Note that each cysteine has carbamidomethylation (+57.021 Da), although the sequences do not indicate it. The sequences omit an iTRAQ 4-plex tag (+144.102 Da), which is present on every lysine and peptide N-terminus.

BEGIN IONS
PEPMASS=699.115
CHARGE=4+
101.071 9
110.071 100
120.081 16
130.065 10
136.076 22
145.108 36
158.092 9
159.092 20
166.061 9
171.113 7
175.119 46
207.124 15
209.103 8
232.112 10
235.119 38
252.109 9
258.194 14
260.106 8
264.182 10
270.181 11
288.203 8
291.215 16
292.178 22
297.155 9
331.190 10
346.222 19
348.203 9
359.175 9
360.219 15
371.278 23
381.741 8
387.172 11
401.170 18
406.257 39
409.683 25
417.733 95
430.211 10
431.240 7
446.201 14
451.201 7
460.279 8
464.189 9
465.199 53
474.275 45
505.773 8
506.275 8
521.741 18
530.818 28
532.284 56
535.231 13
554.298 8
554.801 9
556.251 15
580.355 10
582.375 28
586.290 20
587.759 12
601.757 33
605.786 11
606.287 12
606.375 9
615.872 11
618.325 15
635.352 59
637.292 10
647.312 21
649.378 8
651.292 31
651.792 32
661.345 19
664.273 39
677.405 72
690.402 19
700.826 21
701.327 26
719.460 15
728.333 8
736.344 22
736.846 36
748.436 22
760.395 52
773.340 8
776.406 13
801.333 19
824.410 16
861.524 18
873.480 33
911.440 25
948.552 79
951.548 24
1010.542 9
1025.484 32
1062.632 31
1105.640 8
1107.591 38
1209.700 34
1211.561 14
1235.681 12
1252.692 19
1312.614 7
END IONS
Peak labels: y1 at 175.12, y2 at 288.20, y5 at 661.35, y6 at 824.41, y7 at 911.44, y8 at 1025.48, y9 at 1211.56, y9^2 at 606.29, y10 at 1312.61, b1 at 258.19, b2 at 371.28, b5 at 582.38, b6^2 at 360.22, b7^2 at 417.73, b8^2 at 474.28, b9^2 at 530.82, b10^2 at 580.36, b11^2 at 615.87, y1-NH3 at 158.09, int GGH at 252.11, int NML at 359.18, int PGGHD at 464.19, Imm-Q at 101.07, Imm-H at 110.07, Imm-Y at 136.08, Imm-W at 159.09, cleaved tag at 145.11
Interpretation: LLPGGHDLLVAHNTWNSYQNMLR
How sure: high
Other possibilities: nothing close
Elemental formula: C122[13C]3H193N36[15N]O34S; Share of listed intensity explained: 31%; Backbone bonds with an ion: 17 of 22; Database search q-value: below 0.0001; Species: Mus musculus; Precursor neutral mass: 2792.431 Da

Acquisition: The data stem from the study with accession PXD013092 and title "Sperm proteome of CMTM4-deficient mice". The material is from Mus musculus. Conditions of this sample: material: sperm; itraq mix: Cmtm4 knockout and wild type. The proteins had been digested by trypsin. MS/MS acquired on Q Exactive.